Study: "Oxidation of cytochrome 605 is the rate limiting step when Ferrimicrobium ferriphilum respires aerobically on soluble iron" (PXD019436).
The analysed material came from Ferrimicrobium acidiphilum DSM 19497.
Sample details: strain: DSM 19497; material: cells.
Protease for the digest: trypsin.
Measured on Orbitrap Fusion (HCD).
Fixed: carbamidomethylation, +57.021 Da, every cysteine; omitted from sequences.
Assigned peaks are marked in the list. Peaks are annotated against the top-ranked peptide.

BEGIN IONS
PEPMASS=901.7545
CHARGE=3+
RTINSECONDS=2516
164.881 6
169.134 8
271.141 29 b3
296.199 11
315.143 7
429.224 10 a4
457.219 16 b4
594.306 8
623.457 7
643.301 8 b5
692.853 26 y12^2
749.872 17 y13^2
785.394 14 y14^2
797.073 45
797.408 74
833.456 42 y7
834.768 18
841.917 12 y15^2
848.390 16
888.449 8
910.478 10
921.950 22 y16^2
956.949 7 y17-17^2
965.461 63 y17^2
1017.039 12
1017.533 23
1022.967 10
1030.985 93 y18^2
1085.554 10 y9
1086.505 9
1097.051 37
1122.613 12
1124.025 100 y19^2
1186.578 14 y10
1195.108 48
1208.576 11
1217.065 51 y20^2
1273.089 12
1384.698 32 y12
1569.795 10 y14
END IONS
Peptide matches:
1. AAQWWMSCIANPTTHDPEVVFSR (almost certain, 99%)
Error: +1.7 ppm
Matched intensity: 60%
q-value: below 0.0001
Protein match: IgGFc-binding protein N-terminal domain-containing protein (FEAC_00790, A0A0D8FYY6)
Position in protein: 347-369
Precursor neutral mass: 2702.242 Da